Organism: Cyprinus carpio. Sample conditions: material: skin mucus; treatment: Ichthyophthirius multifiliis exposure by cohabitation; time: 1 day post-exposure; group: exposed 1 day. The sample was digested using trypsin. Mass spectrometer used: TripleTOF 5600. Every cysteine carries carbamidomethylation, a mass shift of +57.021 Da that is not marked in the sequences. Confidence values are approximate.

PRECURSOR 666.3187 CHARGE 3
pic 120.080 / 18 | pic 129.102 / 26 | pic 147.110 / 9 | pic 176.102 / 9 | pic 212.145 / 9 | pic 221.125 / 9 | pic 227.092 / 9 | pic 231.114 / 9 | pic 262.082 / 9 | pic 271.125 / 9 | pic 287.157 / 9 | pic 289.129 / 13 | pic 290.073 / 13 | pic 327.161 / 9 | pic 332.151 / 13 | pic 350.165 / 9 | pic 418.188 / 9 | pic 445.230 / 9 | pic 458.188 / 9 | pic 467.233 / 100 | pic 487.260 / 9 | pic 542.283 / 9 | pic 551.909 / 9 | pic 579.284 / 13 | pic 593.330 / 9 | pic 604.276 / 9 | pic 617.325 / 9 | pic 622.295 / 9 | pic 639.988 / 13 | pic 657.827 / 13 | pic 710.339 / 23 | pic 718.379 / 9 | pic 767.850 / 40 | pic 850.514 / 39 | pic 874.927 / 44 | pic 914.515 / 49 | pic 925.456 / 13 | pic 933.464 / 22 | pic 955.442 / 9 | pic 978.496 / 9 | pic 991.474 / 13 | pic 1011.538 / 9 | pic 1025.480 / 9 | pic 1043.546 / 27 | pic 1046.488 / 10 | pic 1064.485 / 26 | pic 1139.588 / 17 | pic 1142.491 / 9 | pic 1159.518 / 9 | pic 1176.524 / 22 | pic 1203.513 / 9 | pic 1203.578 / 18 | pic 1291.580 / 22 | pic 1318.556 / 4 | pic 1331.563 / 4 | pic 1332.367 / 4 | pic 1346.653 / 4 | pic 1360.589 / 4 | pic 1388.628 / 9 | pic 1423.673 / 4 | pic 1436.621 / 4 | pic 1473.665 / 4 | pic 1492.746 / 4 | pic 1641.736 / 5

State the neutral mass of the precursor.
Subtract 1.00728 from the m/z and multiply the result by 3: 1995.934 Da.

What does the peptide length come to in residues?
17 amino acid residues.

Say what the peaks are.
[(147.110, "y1 +K"), (933.464, "y8"), (467.233, "y8^2"), (1176.524, "y10 +QD"), (1291.580, "y11 +D"), (710.339, "y12^2 +K"), (767.850, "y13^2 +D"), (874.927, "y15^2 +TL"), (925.456, "y16^2 +T"), (350.165, "b3 +FTT"), (1064.485, "b9"), (129.102, "y1-H2O"), (1159.518, "y10-NH3"), (231.114, "b2-H2O"), (1046.488, "b9-H2O"), (221.125, "a2"), (458.188, "int. DQDV"), (120.080, "F immonium")]

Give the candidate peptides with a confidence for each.
FTTLDKDQDVREGNCAK [0.99]

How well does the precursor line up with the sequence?
Referenced to the computed m/z of 666.3179, the error is +1.1 ppm.

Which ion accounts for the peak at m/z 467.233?
Peak at m/z 467.233, assigned y8^2: the last 8 residues (VREGNCAK), charge 2+.